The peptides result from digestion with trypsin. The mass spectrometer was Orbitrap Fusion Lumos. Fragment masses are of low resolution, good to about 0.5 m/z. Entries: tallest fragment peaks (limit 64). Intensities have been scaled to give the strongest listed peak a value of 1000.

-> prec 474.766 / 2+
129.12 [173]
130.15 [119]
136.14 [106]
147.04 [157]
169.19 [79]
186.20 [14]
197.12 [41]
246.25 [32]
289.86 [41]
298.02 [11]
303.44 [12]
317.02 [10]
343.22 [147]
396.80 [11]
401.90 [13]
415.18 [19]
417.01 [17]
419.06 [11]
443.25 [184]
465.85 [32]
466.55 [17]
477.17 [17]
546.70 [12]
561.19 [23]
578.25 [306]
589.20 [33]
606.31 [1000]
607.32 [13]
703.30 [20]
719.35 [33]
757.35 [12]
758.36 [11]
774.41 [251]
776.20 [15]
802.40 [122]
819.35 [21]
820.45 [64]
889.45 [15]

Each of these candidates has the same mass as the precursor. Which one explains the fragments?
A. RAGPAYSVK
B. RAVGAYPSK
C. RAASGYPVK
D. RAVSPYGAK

C, sequence RAASGYPVK. In terms of matched b and y ions, the counts are 6 for A, 4 for B, 10 for C and 4 for D.

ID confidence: confident
Peaks accounted for: 606.31 [b6]; 578.25 [a6]; 774.41 [y8-H2O or a8]; 443.25 [b5]; 129.12 [a1 or y1-H2O]; 147.04 [y1]; 343.22 [y3]; 802.40 [b8]; 136.14 [immonium Y]; 589.20 [b6-NH3]; 465.85 [parent-H2O^2]; 246.25 [y2]; 607.32 [b6+i]